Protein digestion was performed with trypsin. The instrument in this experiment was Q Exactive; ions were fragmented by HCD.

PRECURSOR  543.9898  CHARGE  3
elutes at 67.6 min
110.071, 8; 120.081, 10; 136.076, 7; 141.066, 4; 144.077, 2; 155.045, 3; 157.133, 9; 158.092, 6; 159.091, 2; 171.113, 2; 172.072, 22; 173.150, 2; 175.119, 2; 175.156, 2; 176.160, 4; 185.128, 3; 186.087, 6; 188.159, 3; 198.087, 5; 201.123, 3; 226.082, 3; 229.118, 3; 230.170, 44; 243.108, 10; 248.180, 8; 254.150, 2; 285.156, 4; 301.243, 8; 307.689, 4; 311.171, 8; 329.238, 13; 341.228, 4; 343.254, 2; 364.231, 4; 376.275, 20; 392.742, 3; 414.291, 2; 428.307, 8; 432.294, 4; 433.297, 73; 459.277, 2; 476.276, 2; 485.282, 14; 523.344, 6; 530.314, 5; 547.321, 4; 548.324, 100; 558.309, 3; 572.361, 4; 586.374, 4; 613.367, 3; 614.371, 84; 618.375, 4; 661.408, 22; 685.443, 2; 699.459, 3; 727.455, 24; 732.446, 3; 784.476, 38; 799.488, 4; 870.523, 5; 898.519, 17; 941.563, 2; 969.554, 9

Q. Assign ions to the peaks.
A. 548.324: y3; 614.371: b4; 433.297: y2; 230.170: intact tag; 784.476: b6; 727.455: b5; 172.072: int GN; 661.408: y4; 376.275: y1; 898.519: b7; 329.238: b1; 243.108: int GNA; 969.554: b8; 157.133: int AL-CO; 301.243: a1; 428.307: b2; 158.092: int NA-CO; 186.087: int NA; 530.314: y3-H2O; 870.523: a7; 586.374: a4; 285.156: int LGN; 732.446: y5; 699.459: a5; 185.128: int AL; 201.123: int ID-CO; 229.118: int ID; 941.563: a8; 171.113: int LG; 144.077: int GN-CO

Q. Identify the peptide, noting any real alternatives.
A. [+229.1629]-VVDALGNAIDGK[+229.1629]
Assignment confidence: 99%

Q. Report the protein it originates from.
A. ATP synthase subunit alpha (ATP5F1A, A0A669CDH3), residues 150 to 161.

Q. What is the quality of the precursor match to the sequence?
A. That is an error of -1.7 ppm, since the calculated m/z is 543.9907.

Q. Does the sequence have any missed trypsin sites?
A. No, none.

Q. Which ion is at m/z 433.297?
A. The signal at m/z 433.297 is annotated y2: the last 2 residues (GK), charge 1+.